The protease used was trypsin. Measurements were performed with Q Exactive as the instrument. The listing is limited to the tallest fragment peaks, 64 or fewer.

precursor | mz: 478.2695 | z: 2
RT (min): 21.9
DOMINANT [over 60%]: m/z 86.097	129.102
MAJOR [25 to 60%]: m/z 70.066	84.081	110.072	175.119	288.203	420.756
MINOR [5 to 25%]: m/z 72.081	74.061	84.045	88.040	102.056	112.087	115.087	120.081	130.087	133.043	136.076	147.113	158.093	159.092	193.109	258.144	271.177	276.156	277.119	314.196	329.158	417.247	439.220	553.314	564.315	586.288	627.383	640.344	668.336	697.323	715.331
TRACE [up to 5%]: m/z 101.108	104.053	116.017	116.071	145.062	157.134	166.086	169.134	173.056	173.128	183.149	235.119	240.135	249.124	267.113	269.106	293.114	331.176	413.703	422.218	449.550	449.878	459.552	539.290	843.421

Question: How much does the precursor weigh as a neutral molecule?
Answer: Computed: 954.524 Da. Method: (m/z − 1.00728) × 2.

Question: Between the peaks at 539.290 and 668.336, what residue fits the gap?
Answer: The gap amounts to 129.046; the matching residue is glutamate (E) at residue mass 129.043.

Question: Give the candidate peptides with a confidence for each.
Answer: DGRPIEIR
Certainty: almost certain
Close rivals: none

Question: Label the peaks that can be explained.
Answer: 70.066 P immonium, 84.045 E-H2O immonium, 86.097 L/I immonium, 88.040 a1+, 102.056 E immonium, 112.087 R-NH3 immonium, 145.062 a2+, 158.093 y1-NH3+, 173.056 b2+, 175.119 y1+, 271.177 y2-NH3+, 288.203 y2+, 314.196 y5++, 329.158 b3+, 417.247 y3+, 420.756 y7++, 539.290 b5+, 627.383 y5+, 640.344 a6+, 668.336 b6+

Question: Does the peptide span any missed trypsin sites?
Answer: Zero missed sites.

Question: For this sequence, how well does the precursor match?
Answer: The calculated m/z equals 478.2696; accordingly, the error equals -0.2 ppm.

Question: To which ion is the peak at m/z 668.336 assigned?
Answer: You are looking at b6+ at m/z 668.336, which corresponds to the first 6 residues (DGRPIE), charge 1+.